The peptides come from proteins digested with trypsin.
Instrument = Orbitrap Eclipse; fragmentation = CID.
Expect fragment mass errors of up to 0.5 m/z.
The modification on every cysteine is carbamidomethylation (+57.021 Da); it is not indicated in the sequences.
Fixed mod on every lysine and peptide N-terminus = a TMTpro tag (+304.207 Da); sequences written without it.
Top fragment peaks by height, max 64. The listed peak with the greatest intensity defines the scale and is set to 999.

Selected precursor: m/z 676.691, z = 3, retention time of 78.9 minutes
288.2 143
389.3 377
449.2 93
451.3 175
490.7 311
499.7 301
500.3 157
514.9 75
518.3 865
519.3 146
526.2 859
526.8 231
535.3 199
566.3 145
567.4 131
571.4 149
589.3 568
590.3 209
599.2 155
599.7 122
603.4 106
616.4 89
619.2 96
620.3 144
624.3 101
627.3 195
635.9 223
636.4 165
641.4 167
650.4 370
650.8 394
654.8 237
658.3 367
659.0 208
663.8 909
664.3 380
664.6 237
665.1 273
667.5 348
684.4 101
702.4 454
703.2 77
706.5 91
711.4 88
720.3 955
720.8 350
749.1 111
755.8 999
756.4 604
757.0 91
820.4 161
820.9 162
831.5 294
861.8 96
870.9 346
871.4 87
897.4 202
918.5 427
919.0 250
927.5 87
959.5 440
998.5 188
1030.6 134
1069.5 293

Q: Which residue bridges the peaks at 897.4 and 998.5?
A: Measured gap 101.1 versus residue mass 101.0: a match to threonine (T).

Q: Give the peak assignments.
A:
| m/z | ion |
|---|---|
| 288.2 | y2 |
| 389.3 | y3 |
| 518.3 | y4 |
| 589.3 | y5 |
| 702.4 | y6 |
| 831.5 | y7 |
| 959.5 | y8 |
| 1030.6 | y9 |
| 566.3 | y10++ |
| 711.4 | b4 |
| 897.4 | b6 |
| 998.5 | b7 |
| 1069.5 | b8 |
| 535.3 | b8++ |
| 663.8 | b10++ |
| 720.3 | b11++ |
| 755.8 | b12++ |
| 820.4 | b13++ |
| 870.9 | b14++ |
| 927.5 | b15++ |
| 500.3 | y4-H2O |
| 571.4 | y5-H2O |
| 684.4 | y6-H2O |
| 636.4 | b3-H2O |
| 654.8 | b10-H2O++ |
| 918.5 | b15-H2O++ |
| 519.3 | y4 13C |
| 590.3 | y5 13C |
| 703.2 | y6 13C |

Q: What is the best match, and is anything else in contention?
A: YVSGDATAQEIAETLR
Certainty: almost certain